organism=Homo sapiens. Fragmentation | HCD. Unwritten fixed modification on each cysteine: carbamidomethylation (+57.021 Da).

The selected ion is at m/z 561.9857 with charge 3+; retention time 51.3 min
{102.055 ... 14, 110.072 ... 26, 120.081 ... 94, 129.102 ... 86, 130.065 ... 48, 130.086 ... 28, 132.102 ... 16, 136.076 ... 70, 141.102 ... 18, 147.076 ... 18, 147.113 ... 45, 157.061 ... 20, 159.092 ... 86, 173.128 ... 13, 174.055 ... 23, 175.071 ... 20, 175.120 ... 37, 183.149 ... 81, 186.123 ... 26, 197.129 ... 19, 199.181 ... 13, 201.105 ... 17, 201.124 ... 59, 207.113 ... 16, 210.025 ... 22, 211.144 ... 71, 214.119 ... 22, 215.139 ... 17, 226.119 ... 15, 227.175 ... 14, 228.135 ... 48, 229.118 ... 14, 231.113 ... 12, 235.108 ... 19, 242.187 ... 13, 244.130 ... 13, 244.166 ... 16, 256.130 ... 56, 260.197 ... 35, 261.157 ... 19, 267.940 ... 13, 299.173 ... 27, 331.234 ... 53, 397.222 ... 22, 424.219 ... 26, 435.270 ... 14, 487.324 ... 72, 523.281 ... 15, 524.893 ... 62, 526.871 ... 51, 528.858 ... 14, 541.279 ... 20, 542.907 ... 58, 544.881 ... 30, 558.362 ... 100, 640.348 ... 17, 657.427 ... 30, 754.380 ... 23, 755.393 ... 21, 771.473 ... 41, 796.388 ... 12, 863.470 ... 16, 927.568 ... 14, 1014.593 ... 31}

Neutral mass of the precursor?
A neutral mass of 1682.935 Da follows from (m/z − 1.00728) × 3.

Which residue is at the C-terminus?
Lysine (K).

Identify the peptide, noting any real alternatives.
SSVPLWSGVNVAGVALK, 99%

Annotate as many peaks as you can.
147.113 is y1 | 260.197 is y2 | 331.234 is y3 | 487.324 is y5 | 244.166 is y5(2+) | 558.362 is y6 | 657.427 is y7 | 771.473 is y8 | 927.568 is y10 | 1014.593 is y11 | 175.071 is b2 | 129.102 is y1-H2O | 130.086 is y1-NH3 | 242.187 is y2-H2O | 157.061 is b2-H2O | 256.130 is b3-H2O | 147.076 is a2 | 226.119 is internal SGV-H2O | 228.135 is internal VAG | 244.130 is internal SGV | 299.173 is internal AGVA | 397.222 is internal PLW | 541.279 is internal PLWSG | 640.348 is internal PLWSGV | 159.092 is W immonium

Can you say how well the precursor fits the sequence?
Calc. m/z 561.9858, error -0.2 ppm.

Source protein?
L-lactate dehydrogenase C chain (LDHC, P07864), residues 196 to 212.

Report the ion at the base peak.
The peak at m/z 558.362 belongs to y6, i.e. the last 6 residues (AGVALK), charge 1+.